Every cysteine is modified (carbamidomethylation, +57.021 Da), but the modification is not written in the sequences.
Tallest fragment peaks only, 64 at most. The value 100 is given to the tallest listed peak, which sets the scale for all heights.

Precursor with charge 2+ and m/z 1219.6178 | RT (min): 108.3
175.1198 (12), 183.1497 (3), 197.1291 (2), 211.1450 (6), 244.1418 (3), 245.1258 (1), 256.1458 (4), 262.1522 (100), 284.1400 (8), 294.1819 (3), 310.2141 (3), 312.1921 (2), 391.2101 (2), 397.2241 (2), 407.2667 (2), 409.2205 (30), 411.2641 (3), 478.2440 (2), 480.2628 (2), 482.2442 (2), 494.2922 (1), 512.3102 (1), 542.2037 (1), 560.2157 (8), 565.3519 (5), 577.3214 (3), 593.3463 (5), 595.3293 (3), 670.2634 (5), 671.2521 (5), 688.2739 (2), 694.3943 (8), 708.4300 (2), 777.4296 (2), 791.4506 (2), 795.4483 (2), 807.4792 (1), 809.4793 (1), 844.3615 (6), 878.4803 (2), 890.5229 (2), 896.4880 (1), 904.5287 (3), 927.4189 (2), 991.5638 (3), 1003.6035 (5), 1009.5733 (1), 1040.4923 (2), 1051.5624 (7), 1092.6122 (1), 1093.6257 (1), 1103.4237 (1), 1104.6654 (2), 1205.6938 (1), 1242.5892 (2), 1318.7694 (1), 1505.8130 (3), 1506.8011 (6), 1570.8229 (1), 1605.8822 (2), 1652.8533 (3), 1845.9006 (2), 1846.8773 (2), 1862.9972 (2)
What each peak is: y1+ = 175.12 | y2+ = 262.15 | y3+ = 409.22 | y16+ = 1845.90 | b2+ = 211.15 | b3+ = 310.21 | b4+ = 407.27 | b5+ = 593.35 | b7+ = 791.45 | b8+ = 904.53 | b9+ = 1003.60 | b11+ = 1205.69 | y2-H2O+ = 244.14 | y2-NH3+ = 245.13 | y3-H2O+ = 391.21 | a2+ = 183.15 | a5+ = 565.35 | int PV = 197.13 | int PW-CO = 256.15 | int PW = 284.14 | int PVP = 294.18 | int PTL = 312.19 | int PTLV = 411.26 | int PVPW = 480.26 | int PWPT = 482.24 | int PTLVT = 512.31 | int PWPTL = 595.33 | int PWPTLV = 694.39
Best hit: LPVPWPTLVTTFSYGVQ(-nh3)CFSR - 65%
Neutral mass: 2437.221 Da

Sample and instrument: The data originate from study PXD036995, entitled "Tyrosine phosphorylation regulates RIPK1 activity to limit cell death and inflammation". This sample is of Homo sapiens origin. Anti-Flag immunoprecipitation of overexpressed Flag-RIPK1 from HEK293T cells, SDS-PAGE, gel band excision, reduction/alkylation, in-gel trypsin digestion; nanoLC (EASY-nLC 1000, C18, 60 min) on Orbitrap Fusion, data-dependent acquisition. Experimental condition: strain: HEK293T; material: cells; genotype: overexpression of Flag-tagged human RIPK1; treatment: anti-Flag pull-down of Flag-RIPK1; extract: anti-Flag immunoprecipitate, in-gel tryptic digest. The digestion used trypsin. Note that the data were acquired on Orbitrap Fusion with HCD fragmentation.